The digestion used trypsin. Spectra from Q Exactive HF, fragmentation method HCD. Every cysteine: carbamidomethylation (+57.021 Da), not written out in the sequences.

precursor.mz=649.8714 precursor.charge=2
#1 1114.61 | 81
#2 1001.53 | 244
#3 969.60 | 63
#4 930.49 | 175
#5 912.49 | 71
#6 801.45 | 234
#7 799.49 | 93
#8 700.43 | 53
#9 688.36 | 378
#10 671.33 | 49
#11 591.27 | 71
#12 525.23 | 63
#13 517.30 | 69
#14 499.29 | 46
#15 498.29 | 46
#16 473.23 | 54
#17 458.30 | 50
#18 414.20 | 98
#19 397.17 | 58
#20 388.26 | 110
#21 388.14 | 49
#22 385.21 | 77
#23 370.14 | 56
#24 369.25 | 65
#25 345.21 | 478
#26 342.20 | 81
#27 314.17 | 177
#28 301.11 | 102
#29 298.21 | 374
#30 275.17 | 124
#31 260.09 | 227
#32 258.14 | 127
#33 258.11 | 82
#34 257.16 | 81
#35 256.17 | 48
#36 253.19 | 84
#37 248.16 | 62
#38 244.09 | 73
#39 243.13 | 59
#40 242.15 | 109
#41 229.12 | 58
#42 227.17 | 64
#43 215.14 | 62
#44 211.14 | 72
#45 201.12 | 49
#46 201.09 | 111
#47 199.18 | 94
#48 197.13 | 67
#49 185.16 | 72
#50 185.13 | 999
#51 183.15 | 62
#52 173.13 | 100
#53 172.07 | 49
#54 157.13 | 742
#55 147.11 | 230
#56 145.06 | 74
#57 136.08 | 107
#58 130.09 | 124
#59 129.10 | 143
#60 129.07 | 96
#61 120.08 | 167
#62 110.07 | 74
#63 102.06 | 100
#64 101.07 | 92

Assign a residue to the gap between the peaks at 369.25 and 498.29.
Difference 129.04, in line with glutamate (E) (residue mass 129.04).

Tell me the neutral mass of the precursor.
The value is 1297.728 Da, the product of (m/z − 1.00728) and 2.

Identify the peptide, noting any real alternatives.
ALLAELGNELQK - 99%

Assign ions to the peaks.
101.07: imm Q
102.06: imm E
129.10: y1-H2O
130.09: y1-NH3
147.11: y1
157.13: a2
172.07: int(GN)
185.13: b2
199.18: int(LL-CO)
201.09: int(AE)
215.14: int(EL-CO)
227.17: int(LL)
242.15: int(LQ)
243.13: int(EL)
244.09: int(NE)
257.16: y2-H2O
258.14: y2-NH3
275.17: y2
298.21: b3
301.11: int(GNE)
314.17: int(LAE)
369.25: b4
388.26: y3
414.20: int(ELGN)
498.29: b5
499.29: y4-H2O
517.30: y4
671.33: y6-NH3
688.36: y6
801.45: y7
930.49: y8
1001.53: y9
1114.61: y10

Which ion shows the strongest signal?
m/z 185.13 is assigned as b2, that is, the first 2 residues (AL), charge 1+.